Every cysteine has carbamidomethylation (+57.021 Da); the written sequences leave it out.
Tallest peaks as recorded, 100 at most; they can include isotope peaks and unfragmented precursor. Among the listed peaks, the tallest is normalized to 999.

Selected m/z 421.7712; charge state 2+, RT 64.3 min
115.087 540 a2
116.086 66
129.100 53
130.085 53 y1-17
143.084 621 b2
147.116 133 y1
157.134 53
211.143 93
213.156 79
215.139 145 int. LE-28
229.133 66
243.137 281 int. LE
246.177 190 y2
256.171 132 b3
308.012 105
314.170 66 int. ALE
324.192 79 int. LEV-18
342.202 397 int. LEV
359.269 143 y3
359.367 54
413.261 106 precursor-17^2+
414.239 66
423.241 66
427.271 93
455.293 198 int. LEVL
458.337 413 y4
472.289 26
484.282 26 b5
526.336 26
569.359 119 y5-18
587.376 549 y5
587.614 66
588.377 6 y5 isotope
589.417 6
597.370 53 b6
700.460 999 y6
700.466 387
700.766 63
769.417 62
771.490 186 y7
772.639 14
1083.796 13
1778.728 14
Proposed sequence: AALEVLVK
Estimated probability: 0.99
Chemical formula: C39H71N9O11
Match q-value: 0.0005
Observed mass: 841.528 Da

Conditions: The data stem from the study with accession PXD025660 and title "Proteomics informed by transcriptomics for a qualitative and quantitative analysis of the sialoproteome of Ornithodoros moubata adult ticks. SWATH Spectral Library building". The sample comes from Ornithodoros moubata. Digestion of the proteins employed trypsin. Measured on TripleTOF 6600.